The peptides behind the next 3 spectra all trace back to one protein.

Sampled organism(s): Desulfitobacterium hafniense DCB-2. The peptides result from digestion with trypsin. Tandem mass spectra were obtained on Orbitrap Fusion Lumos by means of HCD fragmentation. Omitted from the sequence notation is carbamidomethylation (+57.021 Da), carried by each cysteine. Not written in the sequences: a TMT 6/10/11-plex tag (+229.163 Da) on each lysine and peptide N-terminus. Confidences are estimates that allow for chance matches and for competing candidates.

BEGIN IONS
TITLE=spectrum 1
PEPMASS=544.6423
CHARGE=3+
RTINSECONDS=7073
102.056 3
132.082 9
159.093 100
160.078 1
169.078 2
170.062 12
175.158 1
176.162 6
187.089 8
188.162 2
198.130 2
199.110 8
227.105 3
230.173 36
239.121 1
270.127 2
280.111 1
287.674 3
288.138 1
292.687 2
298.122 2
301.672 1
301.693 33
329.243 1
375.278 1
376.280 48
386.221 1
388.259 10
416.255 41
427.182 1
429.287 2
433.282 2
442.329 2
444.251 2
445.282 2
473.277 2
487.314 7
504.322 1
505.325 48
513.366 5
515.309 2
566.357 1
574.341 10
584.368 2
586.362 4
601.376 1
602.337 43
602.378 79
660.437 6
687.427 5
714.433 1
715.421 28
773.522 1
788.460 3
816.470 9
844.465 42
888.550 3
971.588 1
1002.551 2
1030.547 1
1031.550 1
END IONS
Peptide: WWLEWPEK
ID confidence: very strong, 99%
Fragment ions: 376.280 -> y1; 505.325 -> y2; 602.378 -> y3; 301.693 -> y3++; 788.460 -> y4; 416.255 -> b1; 602.337 -> b2; 715.421 -> b3; 844.465 -> b4; 1030.547 -> b5; 487.314 -> y2-H2O; 584.368 -> y3-H2O; 292.687 -> y3-H2O++; 386.221 -> y4-NH3++; 388.259 -> a1; 574.341 -> a2; 687.427 -> a3; 816.470 -> a4; 1002.551 -> a5; 199.110 -> internal PE-CO; 227.105 -> internal PE; 102.056 -> immonium E; 159.093 -> immonium W; 230.173 -> whole tag; 1031.550 -> b5 M+1

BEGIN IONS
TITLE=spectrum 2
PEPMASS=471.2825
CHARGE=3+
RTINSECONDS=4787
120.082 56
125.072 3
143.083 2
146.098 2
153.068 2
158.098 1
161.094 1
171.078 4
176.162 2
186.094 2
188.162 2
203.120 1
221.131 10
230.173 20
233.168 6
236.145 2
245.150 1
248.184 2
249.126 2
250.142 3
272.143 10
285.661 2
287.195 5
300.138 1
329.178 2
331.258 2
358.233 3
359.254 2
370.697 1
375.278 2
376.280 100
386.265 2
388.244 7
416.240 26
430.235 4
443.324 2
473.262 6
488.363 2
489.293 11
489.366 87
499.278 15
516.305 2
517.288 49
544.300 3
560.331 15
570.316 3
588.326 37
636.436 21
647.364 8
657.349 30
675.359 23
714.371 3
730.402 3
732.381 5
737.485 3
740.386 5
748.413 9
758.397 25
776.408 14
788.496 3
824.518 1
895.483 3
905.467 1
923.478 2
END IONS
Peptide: GETASTFLK
ID confidence: very strong, 99%
Fragment ions: 376.280 -> y1; 489.366 -> y2; 636.436 -> y3; 737.485 -> y4; 824.518 -> y5; 287.195 -> b1; 416.240 -> b2; 517.288 -> b3; 588.326 -> b4; 675.359 -> b5; 776.408 -> b6; 923.478 -> b7; 359.254 -> y1-NH3; 499.278 -> b3-H2O; 570.316 -> b4-H2O; 657.349 -> b5-H2O; 758.397 -> b6-H2O; 905.467 -> b7-H2O; 388.244 -> a2; 489.293 -> a3; 560.331 -> a4; 647.364 -> a5; 748.413 -> a6; 895.483 -> a7; 221.131 -> internal TF-CO; 249.126 -> internal TF; 120.082 -> immonium F; 230.173 -> whole tag

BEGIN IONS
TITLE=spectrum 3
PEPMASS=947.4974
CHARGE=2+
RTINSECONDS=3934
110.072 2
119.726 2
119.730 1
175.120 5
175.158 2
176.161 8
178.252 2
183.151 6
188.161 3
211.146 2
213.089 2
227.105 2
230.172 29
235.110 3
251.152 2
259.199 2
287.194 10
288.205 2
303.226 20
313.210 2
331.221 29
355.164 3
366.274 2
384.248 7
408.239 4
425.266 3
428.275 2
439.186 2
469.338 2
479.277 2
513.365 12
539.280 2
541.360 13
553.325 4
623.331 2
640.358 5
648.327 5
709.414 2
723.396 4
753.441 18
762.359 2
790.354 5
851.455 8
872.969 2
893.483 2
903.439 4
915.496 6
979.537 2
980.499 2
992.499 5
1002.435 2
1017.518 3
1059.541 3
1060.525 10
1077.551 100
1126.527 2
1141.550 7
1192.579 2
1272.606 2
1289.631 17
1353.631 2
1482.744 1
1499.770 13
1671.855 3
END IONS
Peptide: TPIPDPEQM[Oxidation]SQHIR
ID confidence: very strong, 99%
Fragment ions: 175.120 -> y1; 288.205 -> y2; 425.266 -> y3; 553.325 -> y4; 640.358 -> y5; 1141.550 -> y9; 1353.631 -> y11; 331.221 -> b1; 428.275 -> b2; 541.360 -> b3; 753.441 -> b5; 979.537 -> b7; 408.239 -> y3-NH3; 623.331 -> y5-NH3; 723.396 -> y6-CH4SO; 851.455 -> y7-CH4SO; 980.499 -> y8-CH4SO; 1077.551 -> y9-CH4SO; 1192.579 -> y10-CH4SO; 1289.631 -> y11-CH4SO; 1499.770 -> y13-CH4SO; 303.226 -> a1; 513.365 -> a3; 915.496 -> precursor-CH4SO++; 355.164 -> internal PEQ; 439.186 -> internal PDPE; 110.072 -> immonium H; 230.172 -> whole tag

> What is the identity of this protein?
3-chloro-4-hydroxyphenylacetate reductive dehalogenase (cprA, P81594).

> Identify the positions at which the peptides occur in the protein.
TPIPDPEQMSQHIR (150-163), GETASTFLK (408-416), WWLEWPEK (434-441).

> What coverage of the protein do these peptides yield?
Of the 445 residues in the protein, the peptides cover 31, or 7%.